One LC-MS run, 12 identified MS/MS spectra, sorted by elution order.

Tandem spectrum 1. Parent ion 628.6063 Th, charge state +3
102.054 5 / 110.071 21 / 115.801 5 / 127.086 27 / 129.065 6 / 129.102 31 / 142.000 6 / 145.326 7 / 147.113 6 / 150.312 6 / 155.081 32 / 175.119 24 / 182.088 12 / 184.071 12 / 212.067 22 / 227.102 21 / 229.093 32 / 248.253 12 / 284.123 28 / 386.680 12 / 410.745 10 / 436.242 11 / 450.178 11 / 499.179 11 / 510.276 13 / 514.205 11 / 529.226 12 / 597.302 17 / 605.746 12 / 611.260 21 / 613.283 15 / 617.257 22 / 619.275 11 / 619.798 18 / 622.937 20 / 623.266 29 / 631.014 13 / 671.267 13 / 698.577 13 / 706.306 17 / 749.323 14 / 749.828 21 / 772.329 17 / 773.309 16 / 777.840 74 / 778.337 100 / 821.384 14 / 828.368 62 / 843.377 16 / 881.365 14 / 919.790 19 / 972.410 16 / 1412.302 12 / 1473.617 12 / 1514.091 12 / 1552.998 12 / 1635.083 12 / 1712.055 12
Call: NNTGSGERC[Carbamidomethyl]SSHSFSTR - 0.90
Explained peaks:
immonium E 102.054
immonium H 110.071
y1 175.119
b2-NH3 212.067
b2 229.093
y4 510.276
y5 597.302
p-NH3+++ 622.937
p-NH3+++ iso1 623.266
y13++ 749.323
y13++ iso1 749.828
y14++ 777.840
y14++ iso1 778.337
y7 821.384
y15++ 828.368

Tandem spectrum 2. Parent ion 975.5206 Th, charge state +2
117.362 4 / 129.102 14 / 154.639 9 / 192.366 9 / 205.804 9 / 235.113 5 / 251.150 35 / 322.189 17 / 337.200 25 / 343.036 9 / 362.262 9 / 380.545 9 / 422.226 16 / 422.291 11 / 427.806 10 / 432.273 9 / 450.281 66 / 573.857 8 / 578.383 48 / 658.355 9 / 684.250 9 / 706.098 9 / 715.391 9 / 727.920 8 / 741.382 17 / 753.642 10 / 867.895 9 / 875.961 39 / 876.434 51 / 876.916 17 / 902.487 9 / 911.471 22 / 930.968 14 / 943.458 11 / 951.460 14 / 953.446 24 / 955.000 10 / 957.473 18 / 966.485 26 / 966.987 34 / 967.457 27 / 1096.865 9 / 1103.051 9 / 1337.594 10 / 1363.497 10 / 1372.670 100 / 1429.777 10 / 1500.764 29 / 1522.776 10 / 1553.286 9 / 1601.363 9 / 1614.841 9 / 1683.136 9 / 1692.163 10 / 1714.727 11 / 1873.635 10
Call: KAHLKPYEEIYGVSSTK - 0.99
Explained peaks:
y1-H2O 129.102
int. HL 251.150
int. AHL 322.189
b3 337.200
y4 422.226
a4 422.291
b4-H2O 432.273
b4 450.281
b5 578.383
b12++ 715.391
y7 741.382
y15++ 875.961
y16++ 911.471
y9-NH3 966.485
y12 1372.670
y13 1500.764

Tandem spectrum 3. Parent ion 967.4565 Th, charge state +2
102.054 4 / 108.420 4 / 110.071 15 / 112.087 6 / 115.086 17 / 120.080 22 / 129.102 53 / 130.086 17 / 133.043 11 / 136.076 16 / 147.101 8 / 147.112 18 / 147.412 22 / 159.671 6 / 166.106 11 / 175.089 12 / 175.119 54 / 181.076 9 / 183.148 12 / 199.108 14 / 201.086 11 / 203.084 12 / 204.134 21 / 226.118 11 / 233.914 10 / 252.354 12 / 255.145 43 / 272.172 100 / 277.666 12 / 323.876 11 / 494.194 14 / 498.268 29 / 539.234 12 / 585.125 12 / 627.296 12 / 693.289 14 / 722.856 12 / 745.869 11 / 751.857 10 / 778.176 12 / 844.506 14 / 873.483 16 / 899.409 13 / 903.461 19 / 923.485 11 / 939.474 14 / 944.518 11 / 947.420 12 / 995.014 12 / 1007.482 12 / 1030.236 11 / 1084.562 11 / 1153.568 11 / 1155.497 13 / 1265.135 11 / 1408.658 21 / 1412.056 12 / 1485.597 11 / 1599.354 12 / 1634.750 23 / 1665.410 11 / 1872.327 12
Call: MAATDLERFSNAEPEPR - 0.90
Explained peaks:
immonium E 102.054
immonium R-NH3 112.087
immonium F 120.080
a2 175.089
y1 175.119
b2 203.084
y2-NH3 255.145
y2 272.172
y4 498.268
y12++ 722.856
y8 899.409

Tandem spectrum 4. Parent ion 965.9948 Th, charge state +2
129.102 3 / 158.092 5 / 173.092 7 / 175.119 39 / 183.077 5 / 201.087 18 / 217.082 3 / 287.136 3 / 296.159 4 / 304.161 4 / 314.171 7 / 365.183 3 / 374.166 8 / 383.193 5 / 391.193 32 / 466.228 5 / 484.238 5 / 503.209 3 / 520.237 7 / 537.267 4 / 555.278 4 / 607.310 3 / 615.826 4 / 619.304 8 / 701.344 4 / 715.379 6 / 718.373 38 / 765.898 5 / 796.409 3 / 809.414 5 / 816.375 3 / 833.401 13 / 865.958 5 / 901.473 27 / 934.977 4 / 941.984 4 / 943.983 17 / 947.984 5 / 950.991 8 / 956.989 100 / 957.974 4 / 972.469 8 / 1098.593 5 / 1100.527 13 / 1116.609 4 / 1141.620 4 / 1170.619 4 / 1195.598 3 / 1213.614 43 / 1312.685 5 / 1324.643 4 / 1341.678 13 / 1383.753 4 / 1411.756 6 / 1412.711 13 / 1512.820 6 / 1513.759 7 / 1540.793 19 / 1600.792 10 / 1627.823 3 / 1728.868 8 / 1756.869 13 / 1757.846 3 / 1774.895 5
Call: EALSTAQLQRDVVESER - 0.99
Explained peaks:
y1-NH3 158.092
a2 173.092
y1 175.119
b2-H2O 183.077
b2 201.087
int. ES 217.082
y2-NH3 287.136
b3-H2O 296.159
y2 304.161
b3 314.171
y3-NH3 374.166
b4-H2O 383.193
y3 391.193
b5-H2O 484.238
y4-NH3 503.209
y4 520.237
b6-H2O 555.278
b11++ 607.310
y10++ 615.826
y5 619.304
b7 701.344
y12++ 715.379
y6 718.373
y13++ 765.898
y14++ 809.414
y7-NH3 816.375
y7 833.401
y15++ 865.958
y16++ 901.473
p-H2O++ 956.989
y8-NH3 972.469
b10 1098.593
y9-NH3 1100.527
b11-H2O 1195.598
b11 1213.614
b12 1312.685
y11-NH3 1341.678
a13 1383.753
b13 1411.756
y12-NH3 1412.711
y13-NH3 1513.759
b14 1540.793
y14-NH3 1600.792
b15 1627.823
a16 1728.868
b16 1756.869

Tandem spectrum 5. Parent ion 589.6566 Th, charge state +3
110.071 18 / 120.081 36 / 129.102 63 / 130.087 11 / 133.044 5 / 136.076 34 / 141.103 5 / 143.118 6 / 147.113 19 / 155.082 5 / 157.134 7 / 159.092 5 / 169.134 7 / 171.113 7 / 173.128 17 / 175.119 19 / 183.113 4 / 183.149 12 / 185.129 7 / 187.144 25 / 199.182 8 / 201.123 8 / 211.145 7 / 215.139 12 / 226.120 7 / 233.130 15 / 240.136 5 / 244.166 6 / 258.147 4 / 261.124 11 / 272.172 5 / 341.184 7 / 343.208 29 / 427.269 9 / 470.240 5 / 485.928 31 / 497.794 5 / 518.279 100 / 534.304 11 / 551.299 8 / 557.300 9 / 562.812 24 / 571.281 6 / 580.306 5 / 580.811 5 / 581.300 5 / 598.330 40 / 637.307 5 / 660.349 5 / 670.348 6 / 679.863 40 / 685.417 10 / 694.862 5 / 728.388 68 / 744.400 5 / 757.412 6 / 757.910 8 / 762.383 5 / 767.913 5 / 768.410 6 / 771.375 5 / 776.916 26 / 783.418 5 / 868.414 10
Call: TLPPYAGPGLDSGLRPR - 0.99
Explained peaks:
immonium Y 136.076
y1 175.119
a2 187.144
b2 215.139
int. AGP 226.120
int. SGL-H2O 240.136
int. SGL 258.147
y2 272.172
y6++ 343.208
y14+++ 485.928
y15+++ 518.279
y10++ 534.304
y11++ 562.812
y12++ 598.330
y13++ 679.863
y6 685.417
y14++ 728.388
y15-H2O++ 767.913
y15-NH3++ 768.410
y15++ 776.916
y7-NH3 783.418

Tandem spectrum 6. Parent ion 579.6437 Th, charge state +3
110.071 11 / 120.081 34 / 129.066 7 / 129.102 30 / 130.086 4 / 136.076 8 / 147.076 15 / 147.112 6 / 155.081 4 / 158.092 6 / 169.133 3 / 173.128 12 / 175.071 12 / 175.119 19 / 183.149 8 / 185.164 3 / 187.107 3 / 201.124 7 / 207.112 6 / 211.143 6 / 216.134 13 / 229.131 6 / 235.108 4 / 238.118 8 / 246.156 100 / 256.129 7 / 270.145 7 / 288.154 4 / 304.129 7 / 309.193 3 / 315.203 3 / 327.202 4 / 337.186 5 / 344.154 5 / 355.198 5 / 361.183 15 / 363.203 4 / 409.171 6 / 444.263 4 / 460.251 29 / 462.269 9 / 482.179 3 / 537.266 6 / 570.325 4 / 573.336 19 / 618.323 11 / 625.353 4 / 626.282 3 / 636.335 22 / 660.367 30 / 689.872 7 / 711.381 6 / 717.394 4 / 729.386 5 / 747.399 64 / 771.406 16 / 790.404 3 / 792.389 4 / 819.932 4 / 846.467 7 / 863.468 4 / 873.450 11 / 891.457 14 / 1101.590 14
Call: SSFSKVPGTVSSLVDAR - 0.99
Explained peaks:
immonium F 120.081
a2 147.076
int. PG 155.081
y1-NH3 158.092
int. TV-CO 173.128
b2 175.071
y1 175.119
int. VS 187.107
int. TV 201.124
int. SF-CO 207.112
int. SK 216.134
y2-NH3 229.131
int. SF 235.108
int. PGT-H2O 238.118
y2 246.156
int. PGT 256.129
int. TVS-H2O 270.145
int. TVS 288.154
b3-H2O 304.129
int. SKV 315.203
y3-NH3 344.154
int. VPGT 355.198
y3 361.183
int. FSK 363.203
b4 409.171
y4 460.251
int. FSKV 462.269
b5 537.266
y5 573.336
b6-H2O 618.323
b6 636.335
y6 660.367
y7-H2O 729.386
y7 747.399
b8 790.404
y8 846.467
b9-H2O 873.450
b9 891.457
y11 1101.590

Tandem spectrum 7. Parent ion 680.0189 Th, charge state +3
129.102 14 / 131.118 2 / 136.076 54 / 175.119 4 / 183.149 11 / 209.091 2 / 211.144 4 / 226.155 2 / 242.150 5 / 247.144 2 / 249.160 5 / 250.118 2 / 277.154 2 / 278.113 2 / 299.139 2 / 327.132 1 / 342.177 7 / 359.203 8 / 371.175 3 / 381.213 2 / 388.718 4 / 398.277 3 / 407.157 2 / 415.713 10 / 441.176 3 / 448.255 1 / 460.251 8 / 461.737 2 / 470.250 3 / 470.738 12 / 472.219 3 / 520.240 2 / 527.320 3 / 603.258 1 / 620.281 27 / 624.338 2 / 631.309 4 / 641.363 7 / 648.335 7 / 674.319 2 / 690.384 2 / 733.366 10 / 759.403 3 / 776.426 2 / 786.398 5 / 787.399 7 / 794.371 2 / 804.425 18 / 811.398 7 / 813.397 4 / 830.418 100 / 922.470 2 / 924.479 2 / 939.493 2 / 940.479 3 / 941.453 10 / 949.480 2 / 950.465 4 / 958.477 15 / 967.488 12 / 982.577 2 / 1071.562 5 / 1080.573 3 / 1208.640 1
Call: GVKLENYYIQPIC[Carbamidomethyl]TPSR - 0.99
Explained peaks:
a2 129.102
immonium Y 136.076
y1 175.119
int. PI-CO 183.149
int. PI 211.144
int. IQ 242.150
int. YI-CO 249.160
int. NY-CO 250.118
int. YI 277.154
int. NY 278.113
int. YY-CO 299.139
int. YY 327.132
y3-NH3 342.177
y3 359.203
int. PIC[Carbamidomethyl] 371.175
b4 398.277
int. ENY 407.157
y7++ 415.713
int. NYY 441.176
y4 460.251
y8-H2O++ 470.738
int. PIC[Carbamidomethyl]T 472.219
int. LENY 520.240
b5 527.320
y5-NH3 603.258
y5 620.281
b6-NH3 624.338
b6 641.363
y6 733.366
a7 776.426
b7-NH3 787.399
b7 804.425
y7-NH3 813.397
y7 830.418
a8 939.493
y8-NH3 941.453
b8-H2O 949.480
b8-NH3 950.465
y8 958.477
b8 967.488
y9 1071.562
b9 1080.573
b10 1208.640

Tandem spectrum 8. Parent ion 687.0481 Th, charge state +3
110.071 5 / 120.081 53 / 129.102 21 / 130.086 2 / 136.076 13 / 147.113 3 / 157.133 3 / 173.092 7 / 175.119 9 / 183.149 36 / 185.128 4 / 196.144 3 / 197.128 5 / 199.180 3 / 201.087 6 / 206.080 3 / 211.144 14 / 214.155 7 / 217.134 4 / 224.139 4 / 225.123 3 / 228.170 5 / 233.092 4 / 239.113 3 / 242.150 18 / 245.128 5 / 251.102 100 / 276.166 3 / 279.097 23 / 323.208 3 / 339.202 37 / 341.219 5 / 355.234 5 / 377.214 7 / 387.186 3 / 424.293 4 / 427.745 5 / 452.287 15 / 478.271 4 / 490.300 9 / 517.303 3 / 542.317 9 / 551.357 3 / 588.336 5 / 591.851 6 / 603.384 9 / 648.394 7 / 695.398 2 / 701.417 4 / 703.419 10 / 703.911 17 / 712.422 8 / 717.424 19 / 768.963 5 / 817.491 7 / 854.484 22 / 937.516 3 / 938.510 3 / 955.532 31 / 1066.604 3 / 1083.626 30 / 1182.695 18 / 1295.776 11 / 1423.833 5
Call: DYFPIQLVKTHNLLTTR - 0.99
Explained peaks:
immonium H 110.071
immonium F 120.081
immonium Y 136.076
y1 175.119
int. PI-CO 183.149
int. PI 211.144
int. IQ-CO 214.155
int. FP-CO 217.134
int. VK 228.170
int. TH 239.113
int. IQ 242.150
int. FP 245.128
a2 251.102
y2 276.166
b2 279.097
int. PIQ 339.202
int. QLV 341.219
int. IQL 355.234
y3 377.214
y7++ 427.745
int. PIQL 452.287
y8++ 478.271
y4 490.300
y9++ 542.317
int. PIQLV 551.357
y10++ 591.851
y5 603.384
y11++ 648.394
y12-H2O++ 703.419
y12-NH3++ 703.911
y12++ 712.422
y6 717.424
y13++ 768.963
y14++ 817.491
y7 854.484
y8-H2O 937.516
y8-NH3 938.510
y8 955.532
y9-NH3 1066.604
y9 1083.626
y10 1182.695
y11 1295.776
y12 1423.833

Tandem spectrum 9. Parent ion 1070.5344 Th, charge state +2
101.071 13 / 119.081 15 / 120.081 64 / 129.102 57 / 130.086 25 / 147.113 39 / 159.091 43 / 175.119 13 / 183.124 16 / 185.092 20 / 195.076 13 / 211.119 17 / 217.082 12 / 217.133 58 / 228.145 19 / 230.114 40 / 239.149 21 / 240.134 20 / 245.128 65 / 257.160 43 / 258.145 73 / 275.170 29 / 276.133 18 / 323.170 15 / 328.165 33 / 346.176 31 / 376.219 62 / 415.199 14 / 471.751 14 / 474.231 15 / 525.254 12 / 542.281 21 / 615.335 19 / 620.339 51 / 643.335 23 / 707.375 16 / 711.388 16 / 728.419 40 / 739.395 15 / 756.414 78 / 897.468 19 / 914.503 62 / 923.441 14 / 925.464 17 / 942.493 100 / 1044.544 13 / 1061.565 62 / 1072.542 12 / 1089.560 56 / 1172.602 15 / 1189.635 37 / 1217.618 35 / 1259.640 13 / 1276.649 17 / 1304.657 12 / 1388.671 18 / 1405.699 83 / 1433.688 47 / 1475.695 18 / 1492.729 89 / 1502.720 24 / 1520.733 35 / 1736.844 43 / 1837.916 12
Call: RAWQTLWFQSESPFTQK - 0.99
Explained peaks:
immonium Q 101.071
immonium F 120.081
y1-H2O 129.102
y1-NH3 130.086
y1 147.113
immonium W 159.091
int. SP 185.092
b2-NH3 211.119
int. SE 217.082
int. PF-CO 217.133
b2 228.145
int. QT 230.114
int. PF 245.128
y2-H2O 257.160
y2-NH3 258.145
y2 275.170
int. FQ 276.133
int. PFT-H2O 328.165
int. PFT 346.176
y3 376.219
int. PFTQ 474.231
b4-NH3 525.254
b4 542.281
a5 615.335
y5 620.339
b5 643.335
y6 707.375
a6 728.419
b6-NH3 739.395
b6 756.414
a7 914.503
y8 923.441
b7-NH3 925.464
b7 942.493
a8 1061.565
b8-NH3 1072.542
b8 1089.560
b9 1217.618
a10 1276.649
b10 1304.657
a11 1405.699
b11 1433.688
a12 1492.729
b12-H2O 1502.720
b12 1520.733

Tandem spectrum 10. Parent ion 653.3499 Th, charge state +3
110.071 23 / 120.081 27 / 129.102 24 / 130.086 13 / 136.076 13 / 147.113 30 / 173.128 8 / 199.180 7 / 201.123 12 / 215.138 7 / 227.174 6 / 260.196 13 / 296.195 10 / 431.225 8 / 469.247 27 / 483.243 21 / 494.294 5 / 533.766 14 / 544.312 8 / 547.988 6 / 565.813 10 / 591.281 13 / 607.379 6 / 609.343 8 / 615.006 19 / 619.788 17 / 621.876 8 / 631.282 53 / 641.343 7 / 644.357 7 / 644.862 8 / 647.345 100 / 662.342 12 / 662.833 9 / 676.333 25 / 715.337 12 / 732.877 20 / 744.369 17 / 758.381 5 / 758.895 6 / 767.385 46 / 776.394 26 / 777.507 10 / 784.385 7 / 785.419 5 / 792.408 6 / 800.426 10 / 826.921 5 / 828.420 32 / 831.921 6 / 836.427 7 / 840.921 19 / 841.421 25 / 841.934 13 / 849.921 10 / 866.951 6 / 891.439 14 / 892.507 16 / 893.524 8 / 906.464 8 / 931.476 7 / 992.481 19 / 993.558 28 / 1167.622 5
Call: DSDRLQLHTDGILSFLK - 0.99
Explained peaks:
immonium H 110.071
immonium F 120.081
y1-H2O 129.102
y1-NH3 130.086
y1 147.113
int. LS-CO 173.128
int. IL-CO 199.180
int. LS 201.123
int. IL 227.174
y2 260.196
b8++ 483.243
y4 494.294
b9++ 533.766
y10++ 565.813
b10++ 591.281
y5 607.379
y16+++ 615.006
b11++ 619.788
p-H2O+++ 647.345
b12++ 676.333
b6 715.337
b13++ 732.877
b14-H2O++ 767.385
b14++ 776.394
a7 800.426
b7 828.420
b15-H2O++ 840.921
b15-NH3++ 841.421
b15++ 849.921
y8 892.507
b16++ 906.464
y9 993.558

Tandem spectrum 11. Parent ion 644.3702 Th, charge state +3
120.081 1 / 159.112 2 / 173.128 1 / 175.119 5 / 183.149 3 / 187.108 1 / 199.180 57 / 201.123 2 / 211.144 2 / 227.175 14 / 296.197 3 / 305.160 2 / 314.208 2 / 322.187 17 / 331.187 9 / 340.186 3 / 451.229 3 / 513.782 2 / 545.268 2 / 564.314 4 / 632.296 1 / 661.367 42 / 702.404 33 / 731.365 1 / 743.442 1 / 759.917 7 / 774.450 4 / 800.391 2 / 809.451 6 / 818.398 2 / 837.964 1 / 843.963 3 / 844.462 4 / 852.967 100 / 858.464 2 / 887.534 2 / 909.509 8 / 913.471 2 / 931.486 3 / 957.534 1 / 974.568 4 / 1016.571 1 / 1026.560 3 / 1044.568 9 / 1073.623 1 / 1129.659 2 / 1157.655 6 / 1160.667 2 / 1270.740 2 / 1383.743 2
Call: LISVDSRSVSLLPLEFR - 0.99
Explained peaks:
immonium F 120.081
int. SV-CO 159.112
int. IS-CO 173.128
y1 175.119
int. LP-CO 183.149
int. SV 187.108
a2 199.180
int. IS 201.123
int. LP 211.144
b2 227.175
b3-H2O 296.197
y2-NH3 305.160
b3 314.208
y2 322.187
y5++ 331.187
int. PLE 340.186
y3 451.229
b10-H2O++ 513.782
y4 564.314
y5 661.367
y12++ 702.404
y13++ 759.917
y6 774.450
y14++ 809.451
y15-H2O++ 843.963
y15-NH3++ 844.462
y15++ 852.967
b8 858.464
y7 887.534
y16++ 909.509
b9 957.534
y8 974.568
a10 1016.571
b10-H2O 1026.560
b10 1044.568
a11 1129.659
b11 1157.655
y10 1160.667
b12 1270.740

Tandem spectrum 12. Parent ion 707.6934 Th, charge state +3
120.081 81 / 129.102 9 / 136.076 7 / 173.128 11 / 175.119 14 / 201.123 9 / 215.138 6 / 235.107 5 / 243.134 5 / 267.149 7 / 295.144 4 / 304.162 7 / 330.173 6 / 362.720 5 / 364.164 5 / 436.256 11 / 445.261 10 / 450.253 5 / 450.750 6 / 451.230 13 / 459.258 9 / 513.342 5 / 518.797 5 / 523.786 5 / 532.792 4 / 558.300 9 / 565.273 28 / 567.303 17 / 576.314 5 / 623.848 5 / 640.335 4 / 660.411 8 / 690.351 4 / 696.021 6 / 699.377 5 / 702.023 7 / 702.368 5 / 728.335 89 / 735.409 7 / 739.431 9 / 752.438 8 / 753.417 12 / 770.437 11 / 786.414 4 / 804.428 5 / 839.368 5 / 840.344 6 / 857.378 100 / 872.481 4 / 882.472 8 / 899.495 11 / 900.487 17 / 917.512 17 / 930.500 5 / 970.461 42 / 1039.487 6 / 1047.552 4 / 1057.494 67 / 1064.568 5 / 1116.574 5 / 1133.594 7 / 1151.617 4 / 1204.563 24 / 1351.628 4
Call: QEKLGTLFFSLEYNFER - 0.99
Explained peaks:
immonium F 120.081
immonium Y 136.076
int. SL-CO 173.128
y1 175.119
int. SL 201.123
int. TL 215.138
int. FS 235.107
int. LE 243.134
int. FF-CO 267.149
int. FF 295.144
y2 304.162
b8-H2O++ 450.253
y3 451.230
b8++ 459.258
b9-H2O++ 523.786
b9++ 532.792
y4 565.273
b10-H2O++ 567.303
b11-H2O++ 623.848
b6-NH3 640.335
p-NH3+++ 702.023
y5 728.335
b7-NH3 753.417
b7 770.437
y6-H2O 839.368
y6-NH3 840.344
y6 857.378
b8-H2O 899.495
b8-NH3 900.487
b8 917.512
y7 970.461
y8-H2O 1039.487
b9-NH3 1047.552
y8 1057.494
b9 1064.568
b10-H2O 1133.594
b10 1151.617
y9 1204.563
y10 1351.628

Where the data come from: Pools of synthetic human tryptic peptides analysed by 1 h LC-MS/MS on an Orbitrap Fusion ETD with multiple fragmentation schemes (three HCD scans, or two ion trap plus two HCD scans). The sample: run type: standard. Fragmentation | HCD. No biological sample was used; the peptides were synthesised.